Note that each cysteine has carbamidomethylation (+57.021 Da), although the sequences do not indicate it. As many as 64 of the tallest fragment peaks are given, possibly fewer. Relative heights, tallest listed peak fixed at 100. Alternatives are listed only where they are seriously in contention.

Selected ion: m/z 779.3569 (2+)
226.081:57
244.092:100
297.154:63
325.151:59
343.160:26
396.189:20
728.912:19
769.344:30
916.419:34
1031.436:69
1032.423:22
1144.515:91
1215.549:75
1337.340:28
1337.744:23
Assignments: y6 769.34 | y7 +F 916.42 | y8 +D 1031.44 | y9 +L 1144.52 | y10 +A 1215.55 | b2 +EN 244.09 | b3 +V 343.16 | b2-H2O 226.08 | b3-H2O 325.15 | b4-H2O 396.19
Best hit: ENVALDFSYEQSR
Conf.: 90%
Competing matches: nothing close
Precursor error: -7.3 ppm; Matched intensity: 78%; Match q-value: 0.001; Cleavage: one end was not made by the enzyme; Order not fixed by the main ion series: E1-N2, S8-R13

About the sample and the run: enzyme=trypsin. Fragmentation was done with HCD.